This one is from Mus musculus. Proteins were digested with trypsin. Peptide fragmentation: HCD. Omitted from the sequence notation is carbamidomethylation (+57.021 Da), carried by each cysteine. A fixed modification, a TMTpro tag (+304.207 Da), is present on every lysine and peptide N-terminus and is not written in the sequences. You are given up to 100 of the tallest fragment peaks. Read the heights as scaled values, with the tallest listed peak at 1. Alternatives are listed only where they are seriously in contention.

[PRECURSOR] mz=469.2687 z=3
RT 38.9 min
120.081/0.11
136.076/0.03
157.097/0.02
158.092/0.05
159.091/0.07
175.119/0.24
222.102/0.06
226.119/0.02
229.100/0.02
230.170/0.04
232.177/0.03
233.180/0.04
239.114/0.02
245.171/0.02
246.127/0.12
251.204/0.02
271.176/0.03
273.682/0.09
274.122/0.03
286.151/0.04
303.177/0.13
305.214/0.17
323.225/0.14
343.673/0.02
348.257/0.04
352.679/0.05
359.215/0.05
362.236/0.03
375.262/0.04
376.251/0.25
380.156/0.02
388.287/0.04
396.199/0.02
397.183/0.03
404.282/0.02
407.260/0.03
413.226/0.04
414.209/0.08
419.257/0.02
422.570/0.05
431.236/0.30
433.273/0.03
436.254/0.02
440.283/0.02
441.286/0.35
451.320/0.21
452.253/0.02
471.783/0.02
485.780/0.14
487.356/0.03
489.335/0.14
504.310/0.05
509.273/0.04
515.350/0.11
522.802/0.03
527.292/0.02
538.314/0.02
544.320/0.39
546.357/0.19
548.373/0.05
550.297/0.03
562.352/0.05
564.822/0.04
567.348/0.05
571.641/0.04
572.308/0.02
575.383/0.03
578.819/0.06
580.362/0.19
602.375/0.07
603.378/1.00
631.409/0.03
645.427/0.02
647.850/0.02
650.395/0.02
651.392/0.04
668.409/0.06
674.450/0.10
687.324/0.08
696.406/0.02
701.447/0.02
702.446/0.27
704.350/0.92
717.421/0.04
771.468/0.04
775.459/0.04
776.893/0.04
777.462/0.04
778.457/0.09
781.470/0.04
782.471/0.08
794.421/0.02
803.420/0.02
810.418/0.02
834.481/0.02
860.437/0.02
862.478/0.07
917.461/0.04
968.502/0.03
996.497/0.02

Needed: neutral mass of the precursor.
Evaluating 3 × (m/z − 1.00728) gives 1404.784 Da.

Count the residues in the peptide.
Number of residues: 10.

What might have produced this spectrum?
ALGGVCLQQR [99%]

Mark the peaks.
157.097 -> GV internal, 158.092 -> y1-NH3, 175.119 -> y1, 246.127 -> CL-CO internal, 274.122 -> CL internal, 286.151 -> y2-NH3, 303.177 -> y2, 305.214 -> tag ion, 348.257 -> a1, 352.679 -> y5²⁺, 376.251 -> b1, 413.226 -> y3-H2O, 414.209 -> y3-NH3, 431.236 -> y3, 489.335 -> b2, 527.292 -> y4-NH3, 544.320 -> y4, 546.357 -> b3, 575.383 -> a4, 603.378 -> b4, 674.450 -> a5, 687.324 -> y5-NH3, 702.446 -> b5, 704.350 -> y5, 803.420 -> y6, 834.481 -> a6, 860.437 -> y7, 862.478 -> b6, 917.461 -> y8

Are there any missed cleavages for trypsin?
The peptide contains none.

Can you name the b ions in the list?
b1, b2, b3, b4, b5 and b6.